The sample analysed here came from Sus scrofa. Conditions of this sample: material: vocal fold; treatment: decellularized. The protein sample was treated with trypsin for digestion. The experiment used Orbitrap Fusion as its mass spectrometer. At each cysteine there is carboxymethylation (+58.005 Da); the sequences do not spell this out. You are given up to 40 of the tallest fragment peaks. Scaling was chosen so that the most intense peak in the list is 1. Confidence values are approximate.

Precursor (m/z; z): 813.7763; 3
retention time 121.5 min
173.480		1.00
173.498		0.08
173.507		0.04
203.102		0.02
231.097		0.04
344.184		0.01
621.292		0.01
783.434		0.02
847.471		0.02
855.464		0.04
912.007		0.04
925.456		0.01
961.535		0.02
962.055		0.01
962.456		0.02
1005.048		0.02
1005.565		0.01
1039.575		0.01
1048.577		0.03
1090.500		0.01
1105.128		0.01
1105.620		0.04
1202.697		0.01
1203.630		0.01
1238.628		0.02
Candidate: TELSSVLGSPEHLELFLLAQQK
Assignment confidence: probable
Theoretical neutral mass: 2438.3057 Da
Error: +0.6 ppm
Explained intensity: 17%
Bond coverage: 8 of 21
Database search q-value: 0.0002
Observed mass: 2438.307 Da
Order not fixed by the main ion series: T1-E2, G8-S9, P10-H12, L13-K22
Assignments:
m/z 1202.697: y_10
m/z 783.434: y_13(2+)
m/z 855.464: y_15(2+)
m/z 912.007: y_16(2+)
m/z 961.535: y_17(2+)
m/z 1005.048: y_18(2+)
m/z 1048.577: y_19(2+)
m/z 1105.128: y_20(2+)
m/z 231.097: b_2
m/z 344.184: b_3
m/z 1039.575: y_19-H2O(2+)
m/z 203.102: a_2